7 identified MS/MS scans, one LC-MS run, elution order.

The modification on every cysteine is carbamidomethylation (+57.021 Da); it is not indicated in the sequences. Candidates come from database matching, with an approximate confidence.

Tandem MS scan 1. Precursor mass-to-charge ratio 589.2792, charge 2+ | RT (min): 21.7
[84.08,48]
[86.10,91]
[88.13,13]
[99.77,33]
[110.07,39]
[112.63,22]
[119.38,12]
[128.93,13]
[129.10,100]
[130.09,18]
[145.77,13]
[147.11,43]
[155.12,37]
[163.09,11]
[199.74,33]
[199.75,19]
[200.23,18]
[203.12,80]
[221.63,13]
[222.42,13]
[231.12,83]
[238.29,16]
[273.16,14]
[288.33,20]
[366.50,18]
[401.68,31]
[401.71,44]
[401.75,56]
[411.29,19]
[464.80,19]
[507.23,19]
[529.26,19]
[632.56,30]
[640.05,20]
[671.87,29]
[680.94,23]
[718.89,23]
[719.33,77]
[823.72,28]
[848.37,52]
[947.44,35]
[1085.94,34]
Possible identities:
* VMVEGAQGDGSK (0.90)
Assigned peaks:
[84.08,48] imm. K-NH3
[86.10,91] unassigned
[88.13,13] unassigned
[99.77,33] unassigned
[110.07,39] unassigned
[112.63,22] unassigned
[119.38,12] unassigned
[128.93,13] unassigned
[129.10,100] y1-H2O
[130.09,18] y1-NH3
[145.77,13] unassigned
[147.11,43] y1
[155.12,37] unassigned
[163.09,11] unassigned
[199.74,33] unassigned
[199.75,19] unassigned
[200.23,18] unassigned
[203.12,80] a2
[221.63,13] unassigned
[222.42,13] unassigned
[231.12,83] b2
[238.29,16] unassigned
[273.16,14] unassigned
[288.33,20] unassigned
[366.50,18] unassigned
[401.68,31] unassigned
[401.71,44] unassigned
[401.75,56] unassigned
[411.29,19] unassigned
[464.80,19] unassigned
[507.23,19] unassigned
[529.26,19] unassigned
[632.56,30] unassigned
[640.05,20] unassigned
[671.87,29] unassigned
[680.94,23] unassigned
[718.89,23] unassigned
[719.33,77] y8
[823.72,28] unassigned
[848.37,52] y9
[947.44,35] y10
[1085.94,34] unassigned

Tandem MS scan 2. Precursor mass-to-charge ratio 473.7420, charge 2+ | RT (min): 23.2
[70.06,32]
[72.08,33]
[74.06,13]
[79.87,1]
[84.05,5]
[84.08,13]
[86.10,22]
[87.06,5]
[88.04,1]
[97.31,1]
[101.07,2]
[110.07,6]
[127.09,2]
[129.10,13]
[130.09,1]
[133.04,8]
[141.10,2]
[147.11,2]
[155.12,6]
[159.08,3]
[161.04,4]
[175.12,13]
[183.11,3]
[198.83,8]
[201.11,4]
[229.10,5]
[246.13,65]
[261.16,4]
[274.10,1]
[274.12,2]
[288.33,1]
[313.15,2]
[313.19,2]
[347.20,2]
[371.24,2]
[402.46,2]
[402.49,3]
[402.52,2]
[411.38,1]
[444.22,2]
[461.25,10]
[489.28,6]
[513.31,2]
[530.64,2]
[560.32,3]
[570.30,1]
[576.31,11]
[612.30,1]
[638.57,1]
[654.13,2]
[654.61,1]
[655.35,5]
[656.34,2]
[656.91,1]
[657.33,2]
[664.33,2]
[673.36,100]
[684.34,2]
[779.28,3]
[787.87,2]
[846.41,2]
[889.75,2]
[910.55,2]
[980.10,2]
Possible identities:
* CIPSQVSR (0.98)
Assigned peaks:
[70.06,32] imm. P
[72.08,33] imm. V
[74.06,13] unassigned
[79.87,1] unassigned
[84.05,5] imm. Q-NH3
[84.08,13] unassigned
[86.10,22] imm. L/I
[87.06,5] unassigned
[88.04,1] unassigned
[97.31,1] unassigned
[101.07,2] imm. Q
[110.07,6] unassigned
[127.09,2] unassigned
[129.10,13] unassigned
[130.09,1] unassigned
[133.04,8] a1
[141.10,2] unassigned
[147.11,2] unassigned
[155.12,6] unassigned
[159.08,3] unassigned
[161.04,4] unassigned
[175.12,13] y1
[183.11,3] unassigned
[198.83,8] unassigned
[201.11,4] unassigned
[229.10,5] unassigned
[246.13,65] a2
[261.16,4] unassigned
[274.10,1] unassigned
[274.12,2] b2
[288.33,1] unassigned
[313.15,2] PSQ internal
[313.19,2] unassigned
[347.20,2] unassigned
[371.24,2] unassigned
[402.46,2] unassigned
[402.49,3] unassigned
[402.52,2] unassigned
[411.38,1] unassigned
[444.22,2] unassigned
[461.25,10] unassigned
[489.28,6] y4
[513.31,2] unassigned
[530.64,2] unassigned
[560.32,3] unassigned
[570.30,1] unassigned
[576.31,11] y5
[612.30,1] unassigned
[638.57,1] unassigned
[654.13,2] unassigned
[654.61,1] unassigned
[655.35,5] y6-H2O
[656.34,2] y6-NH3
[656.91,1] unassigned
[657.33,2] unassigned
[664.33,2] unassigned
[673.36,100] y6
[684.34,2] unassigned
[779.28,3] unassigned
[787.87,2] unassigned
[846.41,2] unassigned
[889.75,2] unassigned
[910.55,2] unassigned
[980.10,2] unassigned

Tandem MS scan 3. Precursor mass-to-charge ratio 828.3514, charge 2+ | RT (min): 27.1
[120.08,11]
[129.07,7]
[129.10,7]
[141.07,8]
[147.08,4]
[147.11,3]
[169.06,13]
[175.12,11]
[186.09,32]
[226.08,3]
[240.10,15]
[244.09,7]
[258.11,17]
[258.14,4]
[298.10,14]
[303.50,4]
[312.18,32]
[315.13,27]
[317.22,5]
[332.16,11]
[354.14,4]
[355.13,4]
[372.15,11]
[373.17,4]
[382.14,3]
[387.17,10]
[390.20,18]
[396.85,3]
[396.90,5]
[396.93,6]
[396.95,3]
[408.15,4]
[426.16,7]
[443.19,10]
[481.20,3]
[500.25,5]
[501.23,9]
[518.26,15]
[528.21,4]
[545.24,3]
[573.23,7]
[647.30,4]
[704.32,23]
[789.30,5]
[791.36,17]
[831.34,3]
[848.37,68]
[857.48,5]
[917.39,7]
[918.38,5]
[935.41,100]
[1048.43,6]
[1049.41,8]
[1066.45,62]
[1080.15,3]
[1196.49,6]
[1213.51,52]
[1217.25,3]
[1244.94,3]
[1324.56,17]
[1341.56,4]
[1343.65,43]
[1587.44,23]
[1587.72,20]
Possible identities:
* ANEQFMSGSGEQNEK (0.99)
Assigned peaks:
[120.08,11] imm. F
[129.07,7] unassigned
[129.10,7] y1-H2O
[141.07,8] unassigned
[147.08,4] unassigned
[147.11,3] y1
[169.06,13] b2-NH3
[175.12,11] unassigned
[186.09,32] b2
[226.08,3] NE-H2O internal
[240.10,15] EQ-H2O internal
[244.09,7] NE internal
[258.11,17] EQ internal
[258.14,4] y2-H2O
[298.10,14] b3-NH3
[303.50,4] unassigned
[312.18,32] unassigned
[315.13,27] b3
[317.22,5] unassigned
[332.16,11] unassigned
[354.14,4] NEQ-H2O internal
[355.13,4] unassigned
[372.15,11] NEQ internal
[373.17,4] y3-NH3
[382.14,3] unassigned
[387.17,10] unassigned
[390.20,18] y3
[396.85,3] unassigned
[396.90,5] unassigned
[396.93,6] unassigned
[396.95,3] unassigned
[408.15,4] unassigned
[426.16,7] b4-NH3
[443.19,10] b4
[481.20,3] unassigned
[500.25,5] y4-H2O
[501.23,9] y4-NH3
[518.26,15] y4
[528.21,4] unassigned
[545.24,3] unassigned
[573.23,7] b5-NH3
[647.30,4] y5
[704.32,23] y6
[789.30,5] unassigned
[791.36,17] y7
[831.34,3] y8-NH3
[848.37,68] y8
[857.48,5] unassigned
[917.39,7] y9-H2O
[918.38,5] y9-NH3
[935.41,100] y9
[1048.43,6] y10-H2O
[1049.41,8] y10-NH3
[1066.45,62] y10
[1080.15,3] unassigned
[1196.49,6] y11-NH3
[1213.51,52] y11
[1217.25,3] unassigned
[1244.94,3] unassigned
[1324.56,17] y12-NH3
[1341.56,4] y12
[1343.65,43] unassigned
[1587.44,23] unassigned
[1587.72,20] unassigned

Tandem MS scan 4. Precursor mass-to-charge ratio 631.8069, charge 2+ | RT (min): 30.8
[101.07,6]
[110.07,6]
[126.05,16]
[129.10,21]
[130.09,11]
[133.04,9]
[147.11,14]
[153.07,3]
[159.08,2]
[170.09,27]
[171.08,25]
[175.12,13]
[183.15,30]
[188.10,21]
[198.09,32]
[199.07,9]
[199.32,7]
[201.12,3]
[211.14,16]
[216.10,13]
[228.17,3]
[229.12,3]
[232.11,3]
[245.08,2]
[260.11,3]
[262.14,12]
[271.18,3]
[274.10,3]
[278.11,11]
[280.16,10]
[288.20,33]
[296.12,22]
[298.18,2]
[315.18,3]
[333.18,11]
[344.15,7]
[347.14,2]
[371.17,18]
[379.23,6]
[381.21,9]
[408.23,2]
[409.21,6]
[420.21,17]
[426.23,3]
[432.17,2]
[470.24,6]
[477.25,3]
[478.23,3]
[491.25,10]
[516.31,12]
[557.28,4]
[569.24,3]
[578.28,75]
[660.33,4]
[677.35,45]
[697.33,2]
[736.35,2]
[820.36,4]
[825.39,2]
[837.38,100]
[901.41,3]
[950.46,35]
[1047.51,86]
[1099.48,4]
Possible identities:
* QSPLCVSASADK (0.99)
Assigned peaks:
[101.07,6] a1
[110.07,6] unassigned
[126.05,16] unassigned
[129.10,21] y1-H2O
[130.09,11] y1-NH3
[133.04,9] imm. C(cam)
[147.11,14] y1
[153.07,3] unassigned
[159.08,2] SA internal
[170.09,27] unassigned
[171.08,25] unassigned
[175.12,13] unassigned
[183.15,30] PL-CO internal
[188.10,21] a2
[198.09,32] b2-H2O
[199.07,9] b2-NH3
[199.32,7] unassigned
[201.12,3] unassigned
[211.14,16] PL internal
[216.10,13] b2
[228.17,3] unassigned
[229.12,3] unassigned
[232.11,3] CV-CO internal
[245.08,2] unassigned
[260.11,3] CV internal
[262.14,12] y2
[271.18,3] unassigned
[274.10,3] SAD internal
[278.11,11] unassigned
[280.16,10] SPL-H2O internal
[288.20,33] unassigned
[296.12,22] b3-NH3
[298.18,2] SPL internal
[315.18,3] unassigned
[333.18,11] y3
[344.15,7] unassigned
[347.14,2] CVS internal
[371.17,18] PLC internal
[379.23,6] unassigned
[381.21,9] unassigned
[408.23,2] b4-H2O
[409.21,6] b4-NH3
[420.21,17] y4
[426.23,3] b4
[432.17,2] unassigned
[470.24,6] PLCV internal
[477.25,3] unassigned
[478.23,3] unassigned
[491.25,10] y5
[516.31,12] unassigned
[557.28,4] PLCVS internal
[569.24,3] b5-NH3
[578.28,75] y6
[660.33,4] unassigned
[677.35,45] y7
[697.33,2] unassigned
[736.35,2] unassigned
[820.36,4] unassigned
[825.39,2] b8-H2O
[837.38,100] y8
[901.41,3] unassigned
[950.46,35] y9
[1047.51,86] y10
[1099.48,4] unassigned

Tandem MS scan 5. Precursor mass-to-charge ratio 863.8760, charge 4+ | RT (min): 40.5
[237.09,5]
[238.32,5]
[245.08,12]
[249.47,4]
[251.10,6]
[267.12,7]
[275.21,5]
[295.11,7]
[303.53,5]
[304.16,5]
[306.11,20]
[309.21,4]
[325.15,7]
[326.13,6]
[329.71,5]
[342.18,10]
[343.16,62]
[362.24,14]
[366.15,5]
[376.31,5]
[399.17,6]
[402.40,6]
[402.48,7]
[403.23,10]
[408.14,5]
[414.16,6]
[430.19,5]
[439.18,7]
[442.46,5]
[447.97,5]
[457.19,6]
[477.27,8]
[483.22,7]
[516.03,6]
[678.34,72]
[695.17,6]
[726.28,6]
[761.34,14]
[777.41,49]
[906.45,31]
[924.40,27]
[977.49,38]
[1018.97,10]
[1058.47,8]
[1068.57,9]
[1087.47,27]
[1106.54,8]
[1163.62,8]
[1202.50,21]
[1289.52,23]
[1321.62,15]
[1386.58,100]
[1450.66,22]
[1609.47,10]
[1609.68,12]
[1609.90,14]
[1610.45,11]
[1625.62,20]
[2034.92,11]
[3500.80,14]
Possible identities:
* NDLSAM[Oxidation]FSYEDEPETEKESQEAEVSNDSKK (0.90)
Assigned peaks:
[237.09,5] unassigned
[238.32,5] unassigned
[245.08,12] ED internal
[249.47,4] unassigned
[251.10,6] SY internal
[267.12,7] M[Oxidation]F-CO internal
[275.21,5] y2
[295.11,7] M[Oxidation]F internal
[303.53,5] unassigned
[304.16,5] unassigned
[306.11,20] SAM[Oxidation] internal
[309.21,4] unassigned
[325.15,7] b3-H2O
[326.13,6] b3-NH3
[329.71,5] unassigned
[342.18,10] unassigned
[343.16,62] b3
[362.24,14] y3
[366.15,5] AM[Oxidation]F internal
[376.31,5] unassigned
[399.17,6] unassigned
[402.40,6] unassigned
[402.48,7] unassigned
[403.23,10] unassigned
[408.14,5] YED internal
[414.16,6] unassigned
[430.19,5] b4
[439.18,7] unassigned
[442.46,5] unassigned
[447.97,5] unassigned
[457.19,6] EPET internal
[477.27,8] y4
[483.22,7] b5-H2O
[516.03,6] unassigned
[678.34,72] y6
[695.17,6] unassigned
[726.28,6] unassigned
[761.34,14] unassigned
[777.41,49] y7
[906.45,31] y8
[924.40,27] unassigned
[977.49,38] y9
[1018.97,10] unassigned
[1058.47,8] unassigned
[1068.57,9] unassigned
[1087.47,27] unassigned
[1106.54,8] y10
[1163.62,8] unassigned
[1202.50,21] unassigned
[1289.52,23] unassigned
[1321.62,15] y12
[1386.58,100] unassigned
[1450.66,22] y13
[1609.47,10] unassigned
[1609.68,12] unassigned
[1609.90,14] unassigned
[1610.45,11] unassigned
[1625.62,20] unassigned
[2034.92,11] y18
[3500.80,14] unassigned

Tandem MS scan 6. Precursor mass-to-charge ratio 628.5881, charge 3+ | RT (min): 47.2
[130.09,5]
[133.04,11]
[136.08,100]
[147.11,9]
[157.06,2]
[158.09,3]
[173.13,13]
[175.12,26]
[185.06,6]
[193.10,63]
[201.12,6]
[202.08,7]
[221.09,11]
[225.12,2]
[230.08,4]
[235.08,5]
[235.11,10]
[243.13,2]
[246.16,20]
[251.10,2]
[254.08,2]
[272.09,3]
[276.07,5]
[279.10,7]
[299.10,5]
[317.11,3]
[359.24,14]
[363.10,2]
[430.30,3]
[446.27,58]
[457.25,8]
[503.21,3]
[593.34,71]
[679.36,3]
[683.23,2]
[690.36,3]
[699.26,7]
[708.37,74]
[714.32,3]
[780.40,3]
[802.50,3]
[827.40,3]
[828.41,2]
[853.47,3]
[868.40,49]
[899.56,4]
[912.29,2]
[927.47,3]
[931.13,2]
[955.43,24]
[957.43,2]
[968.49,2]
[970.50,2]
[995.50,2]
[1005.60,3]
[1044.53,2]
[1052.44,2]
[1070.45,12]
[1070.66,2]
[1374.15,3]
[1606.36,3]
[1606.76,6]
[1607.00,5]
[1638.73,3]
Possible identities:
* GYYDNSNDSCDFSIAR (0.99)
Assigned peaks:
[130.09,5] unassigned
[133.04,11] imm. C(cam)
[136.08,100] imm. Y
[147.11,9] unassigned
[157.06,2] unassigned
[158.09,3] y1-NH3
[173.13,13] SI-CO internal
[175.12,26] y1
[185.06,6] unassigned
[193.10,63] a2
[201.12,6] SI internal
[202.08,7] NS internal
[221.09,11] b2
[225.12,2] unassigned
[230.08,4] DN internal
[235.08,5] unassigned
[235.11,10] FS internal
[243.13,2] unassigned
[246.16,20] y2
[251.10,2] YD-CO internal
[254.08,2] unassigned
[272.09,3] unassigned
[276.07,5] CD internal
[279.10,7] YD internal
[299.10,5] DNS-H2O internal
[317.11,3] DNS internal
[359.24,14] y3
[363.10,2] DSC internal
[430.30,3] unassigned
[446.27,58] y4
[457.25,8] unassigned
[503.21,3] unassigned
[593.34,71] y5
[679.36,3] unassigned
[683.23,2] b6-NH3
[690.36,3] y6-H2O
[699.26,7] unassigned
[708.37,74] y6
[714.32,3] unassigned
[780.40,3] unassigned
[802.50,3] unassigned
[827.40,3] unassigned
[828.41,2] unassigned
[853.47,3] unassigned
[868.40,49] y7
[899.56,4] unassigned
[912.29,2] b8-NH3
[927.47,3] unassigned
[931.13,2] unassigned
[955.43,24] y8
[957.43,2] unassigned
[968.49,2] unassigned
[970.50,2] unassigned
[995.50,2] unassigned
[1005.60,3] unassigned
[1044.53,2] unassigned
[1052.44,2] y9-H2O
[1070.45,12] y9
[1070.66,2] unassigned
[1374.15,3] unassigned
[1606.36,3] unassigned
[1606.76,6] unassigned
[1607.00,5] unassigned
[1638.73,3] unassigned

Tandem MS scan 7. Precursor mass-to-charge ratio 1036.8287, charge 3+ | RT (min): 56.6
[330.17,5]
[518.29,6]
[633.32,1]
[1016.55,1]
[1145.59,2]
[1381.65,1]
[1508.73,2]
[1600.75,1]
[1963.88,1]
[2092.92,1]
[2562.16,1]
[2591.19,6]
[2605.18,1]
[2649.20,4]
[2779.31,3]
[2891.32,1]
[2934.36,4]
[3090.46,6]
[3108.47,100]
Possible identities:
* SLEISEQEAAQREEAYEENIRDLTER (0.90)
Assigned peaks:
[330.17,5] b3
[518.29,6] y4
[633.32,1] y5
[1016.55,1] y8
[1145.59,2] y9
[1381.65,1] y23-NH3++
[1508.73,2] y12
[1600.75,1] b14
[1963.88,1] b17
[2092.92,1] b18
[2562.16,1] y21-NH3
[2591.19,6] b22
[2605.18,1] unassigned
[2649.20,4] y22-NH3
[2779.31,3] y23
[2891.32,1] y24-NH3
[2934.36,4] b25
[3090.46,6] unassigned
[3108.47,100] p

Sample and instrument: Organism of origin: Schistosoma mansoni. The digest was prepared with trypsin.